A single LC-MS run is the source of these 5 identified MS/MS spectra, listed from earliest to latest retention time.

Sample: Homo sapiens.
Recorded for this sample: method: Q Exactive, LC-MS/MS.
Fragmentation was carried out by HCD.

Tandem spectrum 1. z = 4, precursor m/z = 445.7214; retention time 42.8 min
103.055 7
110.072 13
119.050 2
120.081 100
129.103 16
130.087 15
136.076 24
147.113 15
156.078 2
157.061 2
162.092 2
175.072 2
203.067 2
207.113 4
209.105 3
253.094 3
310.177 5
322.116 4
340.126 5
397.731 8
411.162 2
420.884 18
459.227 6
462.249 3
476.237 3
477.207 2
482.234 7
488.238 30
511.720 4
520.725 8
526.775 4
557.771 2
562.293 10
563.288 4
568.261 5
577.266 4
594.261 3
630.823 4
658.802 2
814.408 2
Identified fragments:
y1	147.113
y2	310.177
y7(2+)	397.731
y8(2+)	462.249
y9(2+)	526.775
y10(2+)	562.293
y11(2+)	630.823
y11(3+)	420.884
y12(3+)	459.227
y13(3+)	488.238
y1-H2O	129.103
y1-NH3	130.087
int(SD-CO)	175.072
int(SD)	203.067
int(HA)	209.105
int(DH)	253.094
int(SDH-H2O)	322.116
int(SDH)	340.126
int(SDHA)	411.162
Imm-H	110.072
Imm-F	120.081
Imm-Y	136.076
Top hit: [+42.0106]-KFSDHAEEGRASIYK - 90%
Elemental formula: C78H118N22O26; Cleavages seen: 9 of 14

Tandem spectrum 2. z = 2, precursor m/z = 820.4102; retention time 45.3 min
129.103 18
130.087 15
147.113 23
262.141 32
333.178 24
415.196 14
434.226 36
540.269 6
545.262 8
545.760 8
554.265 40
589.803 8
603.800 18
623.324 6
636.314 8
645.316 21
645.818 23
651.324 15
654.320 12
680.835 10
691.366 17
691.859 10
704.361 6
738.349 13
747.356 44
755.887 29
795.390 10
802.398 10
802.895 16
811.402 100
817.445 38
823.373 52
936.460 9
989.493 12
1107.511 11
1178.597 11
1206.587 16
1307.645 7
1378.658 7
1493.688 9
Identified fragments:
y1	147.113
y2	262.141
y3	333.178
y4	434.226
y7	704.361
y8	817.445
y10	989.493
y13(2+)	691.366
y14(2+)	755.887
b3	415.196
b5	651.324
b7	823.373
b8	936.460
b10(2+)	554.265
b11	1206.587
b11(2+)	603.800
b12	1307.645
b12(2+)	654.320
b14(2+)	747.356
y1-H2O	129.103
y1-NH3	130.087
b10-H2O(2+)	545.262
b12-H2O(2+)	645.316
b13-H2O(2+)	680.835
b14-H2O(2+)	738.349
a5	623.324
a11	1178.597
precursor-H2O(2+)	811.402
b10-H2O(2+) iso1	545.760
b12-H2O(2+) iso1	645.818
Top hit: EERHVGDLGNVTADK - 99%
Elemental formula: C67H110N22O26; Cleavages seen: 11 of 14

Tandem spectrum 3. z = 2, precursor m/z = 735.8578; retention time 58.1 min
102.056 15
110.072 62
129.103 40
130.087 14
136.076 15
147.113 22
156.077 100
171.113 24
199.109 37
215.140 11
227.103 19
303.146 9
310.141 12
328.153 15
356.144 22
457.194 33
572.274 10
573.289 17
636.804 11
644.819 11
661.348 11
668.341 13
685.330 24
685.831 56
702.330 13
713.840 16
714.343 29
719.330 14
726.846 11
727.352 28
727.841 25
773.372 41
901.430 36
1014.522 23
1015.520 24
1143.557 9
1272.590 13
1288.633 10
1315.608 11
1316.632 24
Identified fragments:
y1	156.077
y2	303.146
y4	573.289
y5	702.330
y6	773.372
y7	901.430
y8	1014.522
y9	1143.557
y9(2+)	572.274
y10	1272.590
y10(2+)	636.804
y11(2+)	685.330
b2	199.109
b3	328.153
b4	457.194
b3-H2O	310.141
a2	171.113
precursor-H2O(2+)	726.846
int(PE)	227.103
int(PEE)	356.144
Imm-E	102.056
Imm-H	110.072
y8 iso1	1015.520
Top hit: TPEELQAERNFH - 99%
Elemental formula: C63H95N19O22; Cleavages seen: 10 of 11

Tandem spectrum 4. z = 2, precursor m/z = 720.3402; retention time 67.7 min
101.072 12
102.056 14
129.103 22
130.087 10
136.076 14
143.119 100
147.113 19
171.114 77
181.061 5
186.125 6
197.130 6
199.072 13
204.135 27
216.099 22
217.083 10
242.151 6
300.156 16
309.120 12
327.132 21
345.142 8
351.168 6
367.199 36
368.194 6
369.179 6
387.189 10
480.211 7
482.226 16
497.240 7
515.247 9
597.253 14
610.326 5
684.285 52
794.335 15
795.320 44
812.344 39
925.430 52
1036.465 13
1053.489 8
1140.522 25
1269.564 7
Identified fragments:
y1	147.113
y2	204.135
y3	367.199
y4	482.226
y5	597.253
y6	684.285
y7	812.344
y8	925.430
y9	1053.489
y10	1140.522
y11	1269.564
b2	171.114
b3	300.156
b4	387.189
b5	515.247
y1-H2O	129.103
y1-NH3	130.087
y2-H2O	186.125
y7-H2O	794.335
y7-NH3	795.320
y9-NH3	1036.465
b4-H2O	369.179
b5-H2O	497.240
b6-H2O	610.326
a2	143.119
int(ES-H2O)	199.072
int(SQ)	216.099
int(ES)	217.083
int(QI)	242.151
int(ESQ-H2O)	327.132
int(ESQ)	345.142
Imm-Q	101.072
Imm-E	102.056
Imm-Y	136.076
Top hit: GLESQIQSDDYGK - 99%
Elemental formula: C60H94N16O25; Cleavages seen: 11 of 12

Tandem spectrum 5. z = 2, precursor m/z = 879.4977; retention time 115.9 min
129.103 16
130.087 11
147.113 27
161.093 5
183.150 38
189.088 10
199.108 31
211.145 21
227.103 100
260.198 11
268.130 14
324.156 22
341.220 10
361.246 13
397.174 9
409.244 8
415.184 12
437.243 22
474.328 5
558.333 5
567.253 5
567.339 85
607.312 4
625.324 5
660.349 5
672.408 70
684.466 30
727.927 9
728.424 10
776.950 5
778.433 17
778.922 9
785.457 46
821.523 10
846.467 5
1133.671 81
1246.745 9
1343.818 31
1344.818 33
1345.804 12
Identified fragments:
y1	147.113
y2	260.198
y3	361.246
y4	474.328
y6	684.466
y7	821.523
y10	1133.671
y10(2+)	567.339
y11	1246.745
y12	1343.818
y12(2+)	672.408
y14(2+)	785.457
b2	189.088
b4	415.184
b6	625.324
y1-H2O	129.103
y1-NH3	130.087
y10-H2O(2+)	558.333
y13-H2O(2+)	727.927
y14-NH3(2+)	776.950
b3-H2O	268.130
b4-H2O	397.174
b6-H2O	607.312
a2	161.093
int(PL-CO)	183.150
int(PT)	199.108
int(PL)	211.145
int(PE)	227.103
int(PEP)	324.156
int(PLPT)	409.244
int(PEPL)	437.243
int(PLPTNH)	660.349
y13-H2O(2+) iso1	728.424
y12 iso1	1344.818
Top hit: TSPEPLPTNHPLLTLK - 99%
Elemental formula: C80H132N20O24; Cleavages seen: 10 of 15